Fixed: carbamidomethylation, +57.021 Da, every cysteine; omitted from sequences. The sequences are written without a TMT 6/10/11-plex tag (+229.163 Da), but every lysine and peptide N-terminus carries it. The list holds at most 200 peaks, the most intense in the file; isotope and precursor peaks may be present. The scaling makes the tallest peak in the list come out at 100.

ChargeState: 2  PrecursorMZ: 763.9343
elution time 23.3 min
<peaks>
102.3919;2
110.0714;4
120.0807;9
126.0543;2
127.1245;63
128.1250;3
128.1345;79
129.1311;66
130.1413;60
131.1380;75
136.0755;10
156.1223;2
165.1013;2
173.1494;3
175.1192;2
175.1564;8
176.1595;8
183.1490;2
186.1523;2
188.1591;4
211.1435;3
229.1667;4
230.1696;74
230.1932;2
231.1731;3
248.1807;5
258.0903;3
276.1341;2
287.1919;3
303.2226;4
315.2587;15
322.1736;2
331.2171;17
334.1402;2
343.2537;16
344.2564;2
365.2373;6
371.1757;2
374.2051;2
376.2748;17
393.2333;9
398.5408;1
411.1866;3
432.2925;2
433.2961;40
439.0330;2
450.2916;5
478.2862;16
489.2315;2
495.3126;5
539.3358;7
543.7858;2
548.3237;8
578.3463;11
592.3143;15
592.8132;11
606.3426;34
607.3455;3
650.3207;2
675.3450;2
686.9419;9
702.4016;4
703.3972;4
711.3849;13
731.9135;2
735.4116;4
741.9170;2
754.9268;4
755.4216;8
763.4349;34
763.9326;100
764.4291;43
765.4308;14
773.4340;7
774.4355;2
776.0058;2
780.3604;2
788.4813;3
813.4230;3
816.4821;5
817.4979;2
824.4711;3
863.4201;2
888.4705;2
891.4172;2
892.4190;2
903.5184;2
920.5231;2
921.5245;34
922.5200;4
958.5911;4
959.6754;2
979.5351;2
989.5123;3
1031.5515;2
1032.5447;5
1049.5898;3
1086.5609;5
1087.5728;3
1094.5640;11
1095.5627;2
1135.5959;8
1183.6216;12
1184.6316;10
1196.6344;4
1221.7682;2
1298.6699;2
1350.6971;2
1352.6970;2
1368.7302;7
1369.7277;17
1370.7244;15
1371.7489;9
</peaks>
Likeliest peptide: TFQPIYDGK (0.99)
Mods: only the fixed ones; Calculated mass: 1525.8546 Da; Precursor mass error: -0.4 ppm; Intensity explained: 70%; Backbone bonds with an ion: 8 of 8; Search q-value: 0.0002; Precursor neutral mass: 1525.854 Da
Interpreted peaks: 120.0807 = imm. F; 127.1245 = reporter; 128.1250 = reporter; 128.1345 = reporter; 129.1311 = reporter; 130.1413 = reporter; 131.1380 = reporter; 136.0755 = imm. Y; 183.1490 = internal PI-CO; 211.1435 = internal PI; 230.1696 = intact tag; 231.1731 = intact tag M+1; 276.1341 = internal FQ; 303.2226 = a1; 331.2171 = b1; 374.2051 = internal PIY; 376.2748 = y1; 433.2961 = y2; 450.2916 = a2; 478.2862 = b2; 489.2315 = internal PIYD; 548.3237 = y3; 578.3463 = a3; 606.3426 = b3; 607.3455 = b3 M+1; 703.3972 = b4; 711.3849 = y4; 754.9268 = prec-H2O^2; 755.4216 = prec-NH3^2; 763.9326 = prec^2; 764.4291 = prec^2 M+1; 788.4813 = a5; 816.4821 = b5; 824.4711 = y5; 903.5184 = y6-H2O; 921.5245 = y6; 922.5200 = y6 M+1; 979.5351 = b6; 1032.5447 = y7-NH3; 1049.5898 = y7; 1094.5640 = b7; 1095.5627 = b7 M+1; 1196.6344 = y8

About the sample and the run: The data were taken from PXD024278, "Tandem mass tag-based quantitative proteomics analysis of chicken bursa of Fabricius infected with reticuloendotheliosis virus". Sample from Gallus gallus. Sample conditions: strain: specific-pathogen-free chicken; material: bursa of Fabricius; fraction: 5. Protein digestion was performed with trypsin. The instrument was Q Exactive Plus, and the fragmentation method was HCD.